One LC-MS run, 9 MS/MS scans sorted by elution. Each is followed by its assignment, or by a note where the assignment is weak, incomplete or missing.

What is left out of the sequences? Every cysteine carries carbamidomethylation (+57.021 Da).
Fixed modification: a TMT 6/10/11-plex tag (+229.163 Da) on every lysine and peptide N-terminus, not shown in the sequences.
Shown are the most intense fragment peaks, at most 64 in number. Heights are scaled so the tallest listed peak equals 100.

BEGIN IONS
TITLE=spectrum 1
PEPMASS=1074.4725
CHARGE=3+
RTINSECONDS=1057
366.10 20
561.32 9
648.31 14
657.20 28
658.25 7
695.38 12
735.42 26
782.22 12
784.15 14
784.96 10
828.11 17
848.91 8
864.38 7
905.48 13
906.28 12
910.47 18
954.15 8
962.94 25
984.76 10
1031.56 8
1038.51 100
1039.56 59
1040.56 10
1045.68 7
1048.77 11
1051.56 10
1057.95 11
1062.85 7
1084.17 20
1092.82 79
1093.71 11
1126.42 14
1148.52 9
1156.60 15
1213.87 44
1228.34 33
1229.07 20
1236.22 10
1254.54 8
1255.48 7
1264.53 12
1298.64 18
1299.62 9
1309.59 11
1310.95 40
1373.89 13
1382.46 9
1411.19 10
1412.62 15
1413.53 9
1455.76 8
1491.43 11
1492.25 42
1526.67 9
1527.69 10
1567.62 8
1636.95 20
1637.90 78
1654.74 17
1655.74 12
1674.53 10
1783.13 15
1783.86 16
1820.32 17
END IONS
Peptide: QSSYSQQPYNNQGQQQN[+0.9840]M[+15.9949]ESSGSQGGR
Reliability: 0.90
Also possible: QSSYSQQPYNNQGQQQ[+0.9840]NM[+15.9949]ESSGSQGGR [0.05]
Positional isomers that this scan does not fully resolve.
Intensity explained: 46%
From protein: TATA-binding protein-associated factor 2N (TAF15, Q92804)
Location: 75-101
Taxon: Homo sapiens
Order not shown by the fragments: Q1-Y4, S5-Q6, P8-Y9, G13-Q14, N17-M18, G22-R27
Assigned peaks (first sequence): 561.32 y6 | 648.31 y7 | 695.38 b4 | 735.42 y8 | 784.15 y15 2+ | 828.11 b12 2+ | 864.38 y9 | 905.48 y17 2+ | 910.47 b6 | 984.76 b15 2+ | 1038.51 b7 | 1039.56 b7 isotope | 1048.77 b16 2+ | 1092.82 y20 2+ | 1126.42 y11 | 1156.60 y21 2+ | 1254.54 y12 | 1255.48 y12 isotope | 1298.64 b9 | 1299.62 b9 isotope | 1382.46 y13 | 1412.62 b10 | 1413.53 b10 isotope | 1526.67 b11 | 1527.69 b11 isotope | 1567.62 y15 | 1654.74 b12 | 1655.74 b12 isotope

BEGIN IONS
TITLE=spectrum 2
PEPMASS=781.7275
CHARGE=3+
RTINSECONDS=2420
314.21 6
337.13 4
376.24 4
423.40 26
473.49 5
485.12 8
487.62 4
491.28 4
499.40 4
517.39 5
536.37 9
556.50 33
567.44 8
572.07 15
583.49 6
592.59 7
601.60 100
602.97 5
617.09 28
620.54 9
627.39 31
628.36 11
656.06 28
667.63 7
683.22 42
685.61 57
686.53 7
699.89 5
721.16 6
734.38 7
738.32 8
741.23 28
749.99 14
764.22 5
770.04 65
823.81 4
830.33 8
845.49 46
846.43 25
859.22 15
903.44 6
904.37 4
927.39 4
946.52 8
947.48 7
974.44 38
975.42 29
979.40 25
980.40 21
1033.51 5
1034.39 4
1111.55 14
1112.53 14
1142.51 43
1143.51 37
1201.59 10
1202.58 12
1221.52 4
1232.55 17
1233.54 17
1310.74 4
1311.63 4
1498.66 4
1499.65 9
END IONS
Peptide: SLN[+0.9840]GGDEAPAPASTPQEDK
Reliability: 0.95
Also possible: nothing close
Intensity explained: 52%
From protein: Differentially expressed in FDCP 6 homolog (DEF6, Q9H4E7)
Location: 606-624
Taxon: Homo sapiens
Order not shown by the fragments: S1-E7, P11-A12, P15-E17
Assigned peaks: 376.24 y1 | 423.40 y5 2+ | 491.28 y2 | 536.37 b9 2+ | 572.07 b10 2+ | 601.60 y9 2+ | 620.54 b11 2+ or y3 | 656.06 b12 2+ | 685.61 y11 2+ | 721.16 y12 2+ | 749.99 b14 2+ | 845.49 y5 | 846.43 y5 isotope | 903.44 b7 | 904.37 b7 isotope | 946.52 y6 | 974.44 b8 | 975.42 b8 isotope | 1033.51 y7 | 1034.39 y7 isotope | 1142.51 b10 | 1143.51 b10 isotope | 1201.59 y9 | 1221.52 b11-H2O | 1310.74 b12 | 1311.63 b12 isotope | 1498.66 b14

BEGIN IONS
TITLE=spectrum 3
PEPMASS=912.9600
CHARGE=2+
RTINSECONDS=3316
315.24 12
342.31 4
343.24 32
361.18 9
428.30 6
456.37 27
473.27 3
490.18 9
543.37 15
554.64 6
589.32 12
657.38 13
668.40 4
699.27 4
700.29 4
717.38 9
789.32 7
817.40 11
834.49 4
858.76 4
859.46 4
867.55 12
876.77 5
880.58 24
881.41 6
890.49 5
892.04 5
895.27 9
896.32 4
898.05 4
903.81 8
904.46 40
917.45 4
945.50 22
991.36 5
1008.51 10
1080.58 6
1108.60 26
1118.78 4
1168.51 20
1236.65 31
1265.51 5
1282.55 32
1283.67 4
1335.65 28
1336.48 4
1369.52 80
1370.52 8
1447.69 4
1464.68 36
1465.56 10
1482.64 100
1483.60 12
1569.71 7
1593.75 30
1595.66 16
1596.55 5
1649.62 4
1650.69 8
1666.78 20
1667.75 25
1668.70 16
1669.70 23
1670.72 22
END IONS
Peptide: ILSNCQYQVEEGR
Reliability: 0.99
Also possible: nothing close
Intensity explained: 73%
From protein: E3 ubiquitin-protein ligase RNF213 (RNF213, Q63HN8)
Location: 4933-4945
Taxon: Homo sapiens
Order not shown by the fragments: none
Assigned peaks: 315.24 a1 | 343.24 b1 | 361.18 y3 | 428.30 a2 | 456.37 b2 | 473.27 y4-NH3 | 490.18 y4 | 543.37 b3 | 589.32 y5 | 657.38 b4 | 699.27 y6-H2O | 700.29 y6-NH3 | 717.38 y6 | 789.32 a5 | 817.40 b5 | 880.58 y7 | 881.41 y7 isotope | 917.45 a6 | 945.50 b6 | 991.36 y8-NH3 | 1008.51 y8 | 1080.58 a7 | 1108.60 b7 | 1168.51 y9 | 1236.65 b8 | 1265.51 y10-NH3 | 1282.55 y10 | 1283.67 y10 isotope | 1335.65 b9 | 1336.48 b9 isotope | 1369.52 y11 | 1370.52 y11 isotope | 1447.69 b10-NH3 | 1464.68 b10 | 1465.56 b10 isotope | 1482.64 y12 | 1483.60 y12 isotope | 1593.75 b11 | 1650.69 b12

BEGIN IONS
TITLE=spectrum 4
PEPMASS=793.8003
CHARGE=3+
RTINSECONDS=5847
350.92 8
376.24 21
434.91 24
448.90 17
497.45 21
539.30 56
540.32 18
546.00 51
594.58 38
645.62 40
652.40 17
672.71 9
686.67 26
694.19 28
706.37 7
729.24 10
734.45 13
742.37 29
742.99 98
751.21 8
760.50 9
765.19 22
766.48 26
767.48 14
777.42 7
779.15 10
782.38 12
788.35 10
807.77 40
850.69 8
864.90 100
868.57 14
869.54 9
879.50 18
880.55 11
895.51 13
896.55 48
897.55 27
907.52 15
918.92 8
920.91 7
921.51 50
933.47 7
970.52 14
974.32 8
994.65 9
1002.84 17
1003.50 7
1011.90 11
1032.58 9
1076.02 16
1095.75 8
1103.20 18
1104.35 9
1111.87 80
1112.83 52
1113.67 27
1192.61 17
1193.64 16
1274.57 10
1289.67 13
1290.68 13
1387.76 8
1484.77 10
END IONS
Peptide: SVQRPVPPPPSLENIYK
Reliability: 0.99
Also possible: nothing close
Intensity explained: 59%
From protein: Uracil-DNA glycosylase (UNG, P13051)
Location: 168-184
Taxon: Homo sapiens
Order not shown by the fragments: V2-Q3, P5-V6
Assigned peaks: 350.92 b4 2+ | 376.24 y1 | 448.90 b6 2+ | 497.45 b7 2+ | 539.30 y2 | 540.32 y2 isotope | 546.00 b8 2+ | 594.58 b9 2+ | 645.62 y9 2+ | 652.40 y3 | 686.67 b11 2+ | 694.19 y10 2+ | 742.37 y11 2+ | 766.48 y4 | 767.48 y4 isotope | 807.77 b13 2+ | 864.90 b14 2+ | 868.57 a6 | 879.50 b6-NH3 | 880.55 b6-NH3 isotope | 895.51 y5 | 896.55 b6 | 897.55 b6 isotope | 918.92 y14 2+ | 921.51 b15 2+ | 1002.84 b16 2+ | 1032.58 y16 2+ | 1095.75 y7 | 1192.61 y8 | 1289.67 y9 | 1290.68 y9 isotope | 1484.77 b12

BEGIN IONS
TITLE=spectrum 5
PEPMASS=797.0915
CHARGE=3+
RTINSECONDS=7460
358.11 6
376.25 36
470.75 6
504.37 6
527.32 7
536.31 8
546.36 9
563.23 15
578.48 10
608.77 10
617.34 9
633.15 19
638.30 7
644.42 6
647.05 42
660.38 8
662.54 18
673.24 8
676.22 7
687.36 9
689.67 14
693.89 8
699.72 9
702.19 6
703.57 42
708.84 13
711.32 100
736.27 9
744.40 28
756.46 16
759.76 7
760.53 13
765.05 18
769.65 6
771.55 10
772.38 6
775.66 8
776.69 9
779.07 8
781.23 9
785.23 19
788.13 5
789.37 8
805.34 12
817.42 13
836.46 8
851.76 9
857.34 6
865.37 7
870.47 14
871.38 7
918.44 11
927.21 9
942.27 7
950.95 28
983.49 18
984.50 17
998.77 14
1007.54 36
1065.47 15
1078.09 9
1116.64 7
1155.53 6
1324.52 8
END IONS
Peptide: DGQVHLFEHILNGYCK isolated at M+1
Reliability: 0.98
Also possible: nothing close
Intensity explained: 27%
From protein: WD repeat-containing protein 43 (WDR43, Q15061)
Location: 293-308
Taxon: Homo sapiens
Order not shown by the fragments: D1-E8, G13-Y14
Assigned peaks: 376.25 y1 | 536.31 y2 | 578.48 b8 2+ | 617.34 y8 2+ | 647.05 b9 2+ | 703.57 b10 2+ | 756.46 y4 | 817.42 b12 2+ | 836.46 b13-H2O 2+ | 870.47 y5 | 871.38 y5 isotope | 927.21 b14 2+ | 983.49 y6 | 1155.53 b8

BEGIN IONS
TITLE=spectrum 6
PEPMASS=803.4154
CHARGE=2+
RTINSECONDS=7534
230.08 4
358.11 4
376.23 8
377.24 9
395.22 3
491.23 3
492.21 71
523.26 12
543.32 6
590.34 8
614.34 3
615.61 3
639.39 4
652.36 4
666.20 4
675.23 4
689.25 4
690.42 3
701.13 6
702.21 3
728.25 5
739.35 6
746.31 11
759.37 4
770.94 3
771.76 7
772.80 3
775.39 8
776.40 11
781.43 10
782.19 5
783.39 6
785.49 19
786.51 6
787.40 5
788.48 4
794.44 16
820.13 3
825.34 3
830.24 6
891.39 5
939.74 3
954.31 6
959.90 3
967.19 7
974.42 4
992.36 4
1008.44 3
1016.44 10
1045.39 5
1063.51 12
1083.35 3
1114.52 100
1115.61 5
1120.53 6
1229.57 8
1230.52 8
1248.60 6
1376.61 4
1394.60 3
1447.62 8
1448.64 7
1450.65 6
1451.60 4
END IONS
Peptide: FN[+0.9840]FGEEEFK
Reliability: 0.99
Also possible: nothing close
Intensity explained: 50%
From protein: ATP-dependent RNA helicase DDX1 (DDX1, Q92499)
Location: 240-248
Taxon: Homo sapiens
Order not shown by the fragments: G4-E5
Assigned peaks: 376.23 y1 | 377.24 b1 | 492.21 b2 | 523.26 y2 | 639.39 b3 | 652.36 y3 | 781.43 y4 | 794.44 precursor-H2O 2+ | 825.34 b5 | 954.31 b6 | 1083.35 b7 | 1114.52 y7 | 1115.61 y7 isotope | 1229.57 y8 | 1230.52 b8

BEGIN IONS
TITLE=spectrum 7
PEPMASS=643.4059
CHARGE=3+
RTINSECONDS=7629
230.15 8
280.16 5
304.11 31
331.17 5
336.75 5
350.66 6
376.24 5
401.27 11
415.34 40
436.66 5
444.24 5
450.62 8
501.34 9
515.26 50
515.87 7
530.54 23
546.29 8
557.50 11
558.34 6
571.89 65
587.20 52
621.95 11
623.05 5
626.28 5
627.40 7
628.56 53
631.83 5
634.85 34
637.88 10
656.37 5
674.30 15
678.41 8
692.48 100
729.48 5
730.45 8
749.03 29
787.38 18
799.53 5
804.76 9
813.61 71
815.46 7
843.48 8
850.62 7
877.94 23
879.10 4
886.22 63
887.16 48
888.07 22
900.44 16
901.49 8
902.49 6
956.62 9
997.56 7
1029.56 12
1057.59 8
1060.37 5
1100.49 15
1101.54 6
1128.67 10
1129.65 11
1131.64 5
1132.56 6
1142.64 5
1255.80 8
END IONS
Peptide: TLQ[+0.9840]VLIKQEIQR
Reliability: 0.70
Also possible: TLQVLIKQ[+0.9840]EIQR [0.15]; TLQVLIKQEIQ[+0.9840]R [0.05]
Positional isomers that this scan does not fully resolve.
From protein: Nucleoporin p54 (NUP54, Q7Z3B4)
Location: 386-397
Taxon: Homo sapiens
Assigned peaks (first sequence): 331.17 b1 | 444.24 b2 | 515.87 y6 2+ | 628.56 b7 2+ | 656.37 y5-NH3 | 678.41 y9 2+ | 692.48 b8 2+ | 799.53 y11 2+ | 804.76 b10-H2O 2+ | 813.61 b10 2+ | 877.94 b11 2+ | 1255.80 b7

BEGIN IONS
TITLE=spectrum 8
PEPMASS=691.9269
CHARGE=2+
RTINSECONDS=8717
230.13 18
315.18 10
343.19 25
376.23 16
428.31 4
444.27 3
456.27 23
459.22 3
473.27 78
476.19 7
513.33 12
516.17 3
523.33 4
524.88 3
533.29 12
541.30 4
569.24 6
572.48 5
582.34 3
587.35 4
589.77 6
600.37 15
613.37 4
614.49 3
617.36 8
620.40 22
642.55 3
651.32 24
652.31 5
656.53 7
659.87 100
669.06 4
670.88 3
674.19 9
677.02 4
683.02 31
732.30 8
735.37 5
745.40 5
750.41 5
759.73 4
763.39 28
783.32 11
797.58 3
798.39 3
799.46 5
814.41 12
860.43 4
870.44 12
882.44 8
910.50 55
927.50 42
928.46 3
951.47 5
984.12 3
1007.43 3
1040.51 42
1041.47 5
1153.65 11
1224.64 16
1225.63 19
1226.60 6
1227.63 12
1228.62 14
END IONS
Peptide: LLGSYFPK
Reliability: 0.99
Also possible: nothing close
Intensity explained: 54%
From protein: Proteasome activator complex subunit 1 (PSME1, Q06323)
Location: 28-35
Taxon: Homo sapiens
Order not shown by the fragments: none
Assigned peaks: 315.18 a1 | 343.19 b1 | 376.23 y1 | 428.31 a2 | 456.27 b2 | 473.27 y2 | 513.33 b3 | 582.34 b4-H2O | 600.37 b4 | 620.40 y3 | 683.02 precursor-H2O 2+ | 735.37 a5 | 745.40 b5-H2O | 763.39 b5 | 783.32 y4 | 870.44 y5 | 882.44 a6 | 910.50 b6 | 927.50 y6 | 928.46 y6 isotope | 1007.43 b7 | 1040.51 y7 | 1041.47 y7 isotope

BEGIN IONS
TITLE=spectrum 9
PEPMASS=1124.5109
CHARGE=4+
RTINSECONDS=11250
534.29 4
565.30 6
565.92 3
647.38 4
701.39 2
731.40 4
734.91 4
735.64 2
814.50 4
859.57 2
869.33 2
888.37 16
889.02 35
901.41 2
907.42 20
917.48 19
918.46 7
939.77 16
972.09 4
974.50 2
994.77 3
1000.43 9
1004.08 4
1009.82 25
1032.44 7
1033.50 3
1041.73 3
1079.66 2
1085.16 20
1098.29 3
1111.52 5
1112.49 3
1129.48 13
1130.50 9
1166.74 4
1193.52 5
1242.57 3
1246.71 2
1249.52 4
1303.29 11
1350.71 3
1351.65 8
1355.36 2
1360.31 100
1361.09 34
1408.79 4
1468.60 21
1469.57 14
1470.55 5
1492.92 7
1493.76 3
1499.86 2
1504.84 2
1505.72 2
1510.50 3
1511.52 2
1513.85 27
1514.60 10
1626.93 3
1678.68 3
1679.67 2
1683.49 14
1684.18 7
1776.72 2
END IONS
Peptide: DGGELLCCDTCPSSYHIHCLNPPLPEIPN[+0.9840]GEWLCPR isolated at M+1
Reliability: 0.90
Also possible: nothing close
Intensity explained: 71%
From protein: Chromodomain-helicase-DNA-binding protein 4 (CHD4, Q14839)
Location: 457-492
Taxon: Homo sapiens
Order not shown by the fragments: D1-L5, C8-D9, P12-H18, P23-L24, P25-E26, G30-E31, W32-R36
Assigned peaks: 565.30 y9 2+ | 701.39 b5 | 731.40 y5 | 734.91 y12 2+ | 814.50 b6 | 888.37 y15 2+ | 907.42 b21 3+ | 917.48 y7 | 918.46 y7 isotope | 939.77 b22 3+ | 974.50 b7 | 1009.82 b24 3+ | 1032.44 y8 | 1033.50 y8 isotope | 1085.16 b26 3+ | 1111.52 y9-H2O | 1129.48 y9 | 1130.50 y9 isotope | 1166.74 b18 2+ | 1242.57 y10 | 1246.71 b19 2+ | 1249.52 b9 | 1303.29 b20 2+ | 1350.71 b10 | 1360.31 b21 2+ | 1408.79 b22 2+ | 1468.60 y12 | 1469.57 y12 isotope | 1492.92 y25 2+ | 1510.50 b11 | 1511.52 b11 isotope | 1513.85 b24 2+ | 1626.93 b26 2+ | 1678.68 y14 | 1679.67 y14 isotope | 1683.49 b27 2+

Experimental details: Species of origin: Homo sapiens. The sample: run type: fraction series; strain: Jurkat; material: cells; health: T-cell acute lymphoblastic leukemia cell line; time: 4 hours; tmt channels: vehicle (DMSO) x3, ALV1 1 µM, ALV2 1 µM; fraction: 6. Digestion: trypsin. The instrument in this experiment was Orbitrap Fusion Lumos; ions were fragmented by CID. Fragments were measured at unit resolution, so match them within 0.5 m/z.